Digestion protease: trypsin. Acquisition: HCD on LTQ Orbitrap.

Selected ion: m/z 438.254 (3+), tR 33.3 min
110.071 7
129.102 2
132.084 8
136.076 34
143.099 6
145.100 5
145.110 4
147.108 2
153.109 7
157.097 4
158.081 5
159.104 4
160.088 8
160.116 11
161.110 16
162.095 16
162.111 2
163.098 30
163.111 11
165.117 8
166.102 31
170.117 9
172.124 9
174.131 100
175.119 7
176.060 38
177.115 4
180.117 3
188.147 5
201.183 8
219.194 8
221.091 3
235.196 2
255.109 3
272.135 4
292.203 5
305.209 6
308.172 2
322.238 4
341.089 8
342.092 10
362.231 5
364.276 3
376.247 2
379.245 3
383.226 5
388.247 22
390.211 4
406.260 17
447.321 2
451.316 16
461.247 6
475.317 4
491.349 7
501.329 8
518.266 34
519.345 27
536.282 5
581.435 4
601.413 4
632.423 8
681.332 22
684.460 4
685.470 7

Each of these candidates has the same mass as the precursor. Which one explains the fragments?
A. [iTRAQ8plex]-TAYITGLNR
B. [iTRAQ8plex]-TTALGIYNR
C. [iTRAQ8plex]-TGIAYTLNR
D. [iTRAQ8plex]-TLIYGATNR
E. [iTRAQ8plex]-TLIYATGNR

Candidate D: [iTRAQ8plex]-TLIYGATNR. Matches (b and y ions) = 2 for A, 2 for B, 2 for C, 8 for D and 6 for E.

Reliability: 99%
Ion assignments:
immonium Y 136.076
y(1) 175.119
y(2)-NH3 272.135
y(3) 390.211
b(1) 406.260
y(4) 461.247
a(2) 491.349
b(2)-H2O 501.329
y(5) 518.266
b(2) 519.345
b(3) 632.423
y(6) 681.332